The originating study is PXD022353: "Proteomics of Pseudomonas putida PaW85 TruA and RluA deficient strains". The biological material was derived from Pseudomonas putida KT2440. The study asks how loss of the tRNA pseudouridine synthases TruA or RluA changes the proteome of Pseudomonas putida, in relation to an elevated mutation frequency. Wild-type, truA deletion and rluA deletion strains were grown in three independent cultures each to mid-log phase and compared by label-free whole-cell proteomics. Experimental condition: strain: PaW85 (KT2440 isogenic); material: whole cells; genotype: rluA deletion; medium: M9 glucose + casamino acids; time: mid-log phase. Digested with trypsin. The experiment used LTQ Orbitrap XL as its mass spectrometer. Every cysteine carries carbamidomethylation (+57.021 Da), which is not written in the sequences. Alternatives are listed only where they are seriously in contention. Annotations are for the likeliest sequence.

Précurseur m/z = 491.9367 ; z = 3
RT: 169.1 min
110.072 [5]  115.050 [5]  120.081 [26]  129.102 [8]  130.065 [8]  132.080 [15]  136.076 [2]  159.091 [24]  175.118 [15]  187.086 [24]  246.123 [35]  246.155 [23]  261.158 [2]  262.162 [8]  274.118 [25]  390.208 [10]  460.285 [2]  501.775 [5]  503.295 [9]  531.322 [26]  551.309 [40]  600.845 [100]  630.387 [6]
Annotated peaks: 175.118 -> y(1)+ +R, 246.155 -> y(2)+ +A, 551.309 -> y(9)++, 600.845 -> y(10)++ +V, 274.118 -> b(2)+ +SW, 501.775 -> b(8)++, 246.123 -> a(2)+, 120.081 -> imm(F), 159.091 -> imm(W)
Peptide call: SWVVFNLRPEAR - 0.90
Theoretical neutral mass: 1472.7888 Da | Bond coverage: 5 of 11 | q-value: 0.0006 | From protein: Peptide ABC transporter, periplamic peptide-binding protein (PP_4146, Q88FF1) | Location: 126-137 | Protein's organism: Pseudomonas putida | Order not fixed by the main ion series: S1-W2, V4-R8, P9-E10